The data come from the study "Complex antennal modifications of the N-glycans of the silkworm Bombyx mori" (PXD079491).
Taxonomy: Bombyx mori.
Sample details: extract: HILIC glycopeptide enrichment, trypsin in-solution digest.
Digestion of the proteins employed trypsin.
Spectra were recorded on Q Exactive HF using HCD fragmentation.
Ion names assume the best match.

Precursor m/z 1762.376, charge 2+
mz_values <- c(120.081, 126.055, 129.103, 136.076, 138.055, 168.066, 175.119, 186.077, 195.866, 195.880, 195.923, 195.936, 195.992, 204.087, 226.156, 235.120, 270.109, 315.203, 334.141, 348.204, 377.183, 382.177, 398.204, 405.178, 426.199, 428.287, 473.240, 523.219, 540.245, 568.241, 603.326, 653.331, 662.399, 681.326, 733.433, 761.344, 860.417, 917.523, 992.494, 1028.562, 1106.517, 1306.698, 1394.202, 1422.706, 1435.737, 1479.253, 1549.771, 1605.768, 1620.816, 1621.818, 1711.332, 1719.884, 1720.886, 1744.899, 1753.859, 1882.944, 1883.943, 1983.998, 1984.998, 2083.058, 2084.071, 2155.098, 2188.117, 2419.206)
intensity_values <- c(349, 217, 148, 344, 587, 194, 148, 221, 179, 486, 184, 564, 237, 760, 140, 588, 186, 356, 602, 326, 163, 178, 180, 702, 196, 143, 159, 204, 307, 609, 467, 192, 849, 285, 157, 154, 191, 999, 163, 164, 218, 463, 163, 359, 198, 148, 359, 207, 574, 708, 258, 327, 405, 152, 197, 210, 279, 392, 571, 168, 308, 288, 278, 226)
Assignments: F immonium = 120.081 | Y immonium = 136.076 | internal-PK = 226.156 | internal-PH = 235.120 | internal-GPD = 270.109 | y3 = 315.203 | b3 = 334.141 | internal-PHI = 348.204 | a4 = 377.183 | internal-FAY = 382.177 | b4 = 405.178 | y4 = 428.287 | a5 = 540.245 | b5 = 568.241 | internal-PSAPHI = 603.326 | a6 = 653.331 | y6 = 662.399 | b6 = 681.326 | y7 = 733.433 | y9 = 917.523 | y19++ = 992.494 | y10-NH3 = 1028.562 | b11 = 1106.517 | y13 = 1306.698 | y14 = 1435.737 | y15 = 1549.771 | y16 = 1620.816 | y16 M+1 = 1621.818 | y17 = 1719.884 | y17 M+1 = 1720.886 | parent-NH3++ = 1753.859 | y18 = 1882.944 | y18 M+1 = 1883.943 | y19 = 1983.998 | y19 M+1 = 1984.998 | y20 = 2083.058 | y20 M+1 = 2084.071
Proposed peptide: GEFAYIGPDGVTYAVTYVANEGGFQPSAPHIPKA
How sure: 0.99
Not ruled out: none
Explained intensity: 66%
Bonds covered: 18 of 33
Protein match: LCP18 (692371, O96052)
Protein positions: 72-105
Measured neutral mass: 3522.737 Da